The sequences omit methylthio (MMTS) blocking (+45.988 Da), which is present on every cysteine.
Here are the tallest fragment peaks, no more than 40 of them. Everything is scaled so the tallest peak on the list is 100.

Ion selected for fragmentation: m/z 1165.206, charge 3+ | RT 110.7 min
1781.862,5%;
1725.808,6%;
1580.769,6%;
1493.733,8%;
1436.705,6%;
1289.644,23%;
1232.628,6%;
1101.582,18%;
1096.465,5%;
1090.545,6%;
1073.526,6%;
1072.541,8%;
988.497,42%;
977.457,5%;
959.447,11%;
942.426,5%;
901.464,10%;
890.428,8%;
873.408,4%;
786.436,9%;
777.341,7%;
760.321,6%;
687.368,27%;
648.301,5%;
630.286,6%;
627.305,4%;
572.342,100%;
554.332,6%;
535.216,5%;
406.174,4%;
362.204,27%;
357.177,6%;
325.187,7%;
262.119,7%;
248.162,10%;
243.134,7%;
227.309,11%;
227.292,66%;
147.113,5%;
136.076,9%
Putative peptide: LESGFNELSISSGGGGGYGSGSGFGMISDVDPINTK (almost certain, 99%)
Modified residues: none; Elemental formula: C149H229N39O56S; Theoretical neutral mass: 3492.5991 Da; Intensity explained: 79%; Order not fixed by the main ion series: L1-E2, S3-N6, S11-G21, P32-I33
Peak identities:
136.08: imm. Y
147.11: y1
243.13: b2
248.16: y2
262.12: int(FN)
325.19: int(PIN)
357.18: int(NEL)
362.20: y3
406.17: int(SGFN)
554.33: y5-H2O
572.34: y5
630.29: b6-H2O
648.30: b6
687.37: y6
760.32: b7-NH3
777.34: b7
786.44: y7
873.41: b8-NH3
890.43: b8
901.46: y8
959.45: b9-H2O
977.46: b9
988.50: y9
1072.54: b10-H2O
1073.53: b10-NH3
1090.55: b10
1101.58: y10
1232.63: y11
1289.64: y12
1436.71: y13
1493.73: y14
1580.77: y15

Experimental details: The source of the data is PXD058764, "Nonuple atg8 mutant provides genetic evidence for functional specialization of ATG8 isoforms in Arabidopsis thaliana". The sample analysed here came from Arabidopsis thaliana. Sample details: strain: Col-0; material: seedlings, 7-day-old; extract: streptavidin pull-down of biotinylated proteins, on-bead trypsin digest. Peptides were generated by digestion with trypsin. Which instrument and fragmentation? Orbitrap Exploris 480 and HCD.